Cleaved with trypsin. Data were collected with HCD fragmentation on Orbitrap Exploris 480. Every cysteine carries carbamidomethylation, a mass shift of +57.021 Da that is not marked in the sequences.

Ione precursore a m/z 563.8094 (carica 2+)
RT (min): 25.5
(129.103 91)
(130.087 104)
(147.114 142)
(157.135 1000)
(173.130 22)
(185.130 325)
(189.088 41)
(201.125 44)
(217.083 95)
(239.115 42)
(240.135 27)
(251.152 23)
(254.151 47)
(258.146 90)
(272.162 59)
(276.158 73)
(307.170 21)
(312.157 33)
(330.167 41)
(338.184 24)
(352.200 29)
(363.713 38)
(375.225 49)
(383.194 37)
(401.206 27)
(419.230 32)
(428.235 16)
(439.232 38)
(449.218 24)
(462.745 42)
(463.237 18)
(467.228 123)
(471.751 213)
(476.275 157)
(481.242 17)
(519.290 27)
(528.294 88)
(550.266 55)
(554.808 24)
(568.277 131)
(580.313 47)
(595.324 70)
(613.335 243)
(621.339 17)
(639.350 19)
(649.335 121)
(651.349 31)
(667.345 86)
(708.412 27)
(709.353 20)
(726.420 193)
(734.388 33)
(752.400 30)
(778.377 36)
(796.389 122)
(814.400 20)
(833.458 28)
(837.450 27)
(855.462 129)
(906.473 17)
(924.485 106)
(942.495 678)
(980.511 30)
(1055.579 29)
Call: ALSELHTVEK (prob. 0.99)
Molecular formula: C49H83N13O17
Calculated mass: 1125.6030 Da
Mass error: +1.1 ppm
Bonds covered: 9 of 9
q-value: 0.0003
Observed mass: 1125.604 Da
Termini: one end was not made by the enzyme
Assignments:
  157.135 a2
  942.495 y8
  185.130 b2
  613.335 y5
  471.751 y8(2+)
  726.420 y6
  476.275 y4
  147.114 y1
  855.462 y7
  467.228 internal SELH
  924.485 y8-18
  130.087 y1-17
  217.083 internal SE
  129.103 y1-18
  258.146 y2-18
  528.294 y9(2+)
  276.158 y2
  595.324 y5-18
  272.162 b3
  375.225 y3
  254.151 b3-18
  201.125 internal LS
  239.115 internal HT
  462.745 y8-18(2+)
  330.167 internal LSE
  189.088 internal SE-28
  363.713 y6(2+)
  383.194 b4-18
  734.388 b7-18
  312.157 internal LSE-18
  419.230 y7-18(2+)
  651.349 b6
  752.400 b7
  980.511 b9
  1055.579 y9
  352.200 internal LHT
  833.458 b8-18
  401.206 b4
  708.412 y6-18
  837.450 y7-18
  519.290 y9-18(2+)
  338.184 internal HTV
  554.808 precursor-18(2+)
  251.152 internal LH
  173.130 internal LS-28
  307.170 y5(2+)
  463.237 y8-17(2+)
  481.242 internal ELHT
  428.235 y7(2+)